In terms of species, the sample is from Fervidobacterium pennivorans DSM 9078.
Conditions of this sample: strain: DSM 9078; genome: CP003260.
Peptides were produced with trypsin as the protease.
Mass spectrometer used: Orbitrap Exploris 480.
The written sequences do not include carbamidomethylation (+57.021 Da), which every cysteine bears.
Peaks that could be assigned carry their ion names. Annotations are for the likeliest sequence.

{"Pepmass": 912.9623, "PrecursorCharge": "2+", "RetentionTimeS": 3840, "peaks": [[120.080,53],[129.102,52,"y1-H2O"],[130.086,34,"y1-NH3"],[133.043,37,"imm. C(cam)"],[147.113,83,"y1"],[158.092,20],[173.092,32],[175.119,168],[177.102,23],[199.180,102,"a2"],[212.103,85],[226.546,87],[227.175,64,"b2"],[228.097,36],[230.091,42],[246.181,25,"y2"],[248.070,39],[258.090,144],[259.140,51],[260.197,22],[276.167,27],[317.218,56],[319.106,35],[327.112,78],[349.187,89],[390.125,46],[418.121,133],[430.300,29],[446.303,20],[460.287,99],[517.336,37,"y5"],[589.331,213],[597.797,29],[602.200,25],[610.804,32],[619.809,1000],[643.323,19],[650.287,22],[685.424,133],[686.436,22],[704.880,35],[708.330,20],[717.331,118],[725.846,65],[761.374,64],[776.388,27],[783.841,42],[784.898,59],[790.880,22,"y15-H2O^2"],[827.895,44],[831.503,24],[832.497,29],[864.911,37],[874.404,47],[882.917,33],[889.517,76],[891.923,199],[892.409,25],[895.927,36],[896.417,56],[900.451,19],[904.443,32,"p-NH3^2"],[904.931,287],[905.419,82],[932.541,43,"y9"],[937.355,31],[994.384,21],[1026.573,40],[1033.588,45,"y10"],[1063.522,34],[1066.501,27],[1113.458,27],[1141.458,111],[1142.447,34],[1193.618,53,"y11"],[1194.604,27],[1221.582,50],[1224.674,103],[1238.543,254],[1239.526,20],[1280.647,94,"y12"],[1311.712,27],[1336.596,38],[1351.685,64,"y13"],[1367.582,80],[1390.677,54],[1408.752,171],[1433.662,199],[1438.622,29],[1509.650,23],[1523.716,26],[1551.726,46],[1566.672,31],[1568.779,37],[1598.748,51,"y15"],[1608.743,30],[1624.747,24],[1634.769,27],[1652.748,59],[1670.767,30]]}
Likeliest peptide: IISCASCTTNSIASIVK (very likely)
Modifications: only the fixed ones
Formula: C75H133N21O27S2
Monoisotopic mass: 1823.9121 Da
Error: -1.1 ppm
Cleavages seen: 9 of 16
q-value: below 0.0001
Source protein: Glyceraldehyde-3-phosphate dehydrogenase (Ferpe_0274, H9UA72)
Organism: Fervidobacterium pennivorans
Precursor neutral mass: 1823.910 Da
Termini: one end was not made by the enzyme
Order taken from the database: S3-C4, T9-I12, A13-I15